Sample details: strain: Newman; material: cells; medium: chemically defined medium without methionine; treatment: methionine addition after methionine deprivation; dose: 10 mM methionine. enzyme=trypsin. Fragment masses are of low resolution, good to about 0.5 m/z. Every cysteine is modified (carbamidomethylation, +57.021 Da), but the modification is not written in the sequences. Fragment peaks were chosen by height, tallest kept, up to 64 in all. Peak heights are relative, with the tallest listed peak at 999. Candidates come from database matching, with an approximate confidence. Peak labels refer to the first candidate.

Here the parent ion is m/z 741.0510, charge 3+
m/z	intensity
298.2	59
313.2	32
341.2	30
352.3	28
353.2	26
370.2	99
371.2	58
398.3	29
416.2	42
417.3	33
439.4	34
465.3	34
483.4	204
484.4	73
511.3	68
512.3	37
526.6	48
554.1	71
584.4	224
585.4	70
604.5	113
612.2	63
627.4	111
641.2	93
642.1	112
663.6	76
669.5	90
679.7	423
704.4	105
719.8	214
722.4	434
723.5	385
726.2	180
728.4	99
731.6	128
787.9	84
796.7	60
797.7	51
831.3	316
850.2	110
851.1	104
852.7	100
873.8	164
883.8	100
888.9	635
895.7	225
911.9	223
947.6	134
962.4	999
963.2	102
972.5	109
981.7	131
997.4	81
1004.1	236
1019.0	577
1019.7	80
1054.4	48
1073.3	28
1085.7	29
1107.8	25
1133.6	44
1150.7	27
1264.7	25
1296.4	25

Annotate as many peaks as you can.
y10 2+ = 584.4; y13 2+ +EYD = 787.9; y14 2+ +S = 831.3; y15 2+ +D = 888.9; y17 3+ +IF = 679.7; b9 = 1054.4; y11-H2O = 1264.7; b10-H2O = 1133.6; y11 2+ or y16 3+ = 642.1; y16 2+ or b17 2+ = 962.4; y17 2+ or b18 2+ = 1019.0

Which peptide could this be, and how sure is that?
ALIFDSEYDPYR(+10)GVISSIR(+10) (confident)

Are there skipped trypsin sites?
Zero missed sites.

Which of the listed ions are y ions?
y10, y13, y14, y15 and y17.

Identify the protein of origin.
Elongation factor 4 (lepA, A6QHC7), residues 202 to 220.

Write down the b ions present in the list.
b9.